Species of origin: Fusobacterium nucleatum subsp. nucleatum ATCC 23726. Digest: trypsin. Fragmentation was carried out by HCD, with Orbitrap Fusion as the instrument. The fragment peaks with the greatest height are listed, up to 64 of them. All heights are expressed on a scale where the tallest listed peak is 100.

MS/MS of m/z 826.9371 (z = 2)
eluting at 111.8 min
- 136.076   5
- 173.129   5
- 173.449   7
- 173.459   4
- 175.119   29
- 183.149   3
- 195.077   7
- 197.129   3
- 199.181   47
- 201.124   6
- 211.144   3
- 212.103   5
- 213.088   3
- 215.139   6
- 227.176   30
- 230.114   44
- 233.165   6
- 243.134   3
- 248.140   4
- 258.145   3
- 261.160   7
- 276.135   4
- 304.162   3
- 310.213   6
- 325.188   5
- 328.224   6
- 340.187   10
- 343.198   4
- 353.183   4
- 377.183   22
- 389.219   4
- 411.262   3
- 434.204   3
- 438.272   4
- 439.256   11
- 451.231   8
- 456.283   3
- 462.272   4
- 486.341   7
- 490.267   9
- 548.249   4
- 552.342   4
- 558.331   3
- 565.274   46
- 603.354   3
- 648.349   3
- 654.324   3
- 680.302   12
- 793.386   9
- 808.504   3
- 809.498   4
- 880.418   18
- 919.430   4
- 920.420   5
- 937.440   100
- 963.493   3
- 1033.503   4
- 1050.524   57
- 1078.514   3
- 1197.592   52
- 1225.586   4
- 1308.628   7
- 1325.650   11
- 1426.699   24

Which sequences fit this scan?
IITQFLGSLDNFER (0.99)

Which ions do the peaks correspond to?
175.119 (y1), 304.162 (y2), 451.231 (y3), 565.274 (y4), 680.302 (y5), 793.386 (y6), 880.418 (y7), 937.440 (y8), 1050.524 (y9), 1197.592 (y10), 1325.650 (y11), 1426.699 (y12), 227.176 (b2), 328.224 (b3), 456.283 (b4), 603.354 (b5), 434.204 (y3-NH3), 548.249 (y4-NH3), 919.430 (y8-H2O), 920.420 (y8-NH3), 1033.503 (y9-NH3), 1308.628 (y11-NH3), 654.324 (y11-H2O^2+), 310.213 (b3-H2O), 438.272 (b4-H2O), 439.256 (b4-NH3), 199.181 (a2), 173.129 (int SL-CO), 197.129 (int IT-H2O), 201.124 (int SL), 212.103 (int TQ-H2O), 215.139 (int IT), 230.114 (int TQ), 233.165 (int FL-CO), 248.140 (int QF-CO), 258.145 (int LGS), 261.160 (int FL), 276.135 (int QF), 325.188 (int ITQ-H2O), 343.198 (int ITQ), 377.183 (int TQF), 389.219 (int QFL), 490.267 (int ITQF)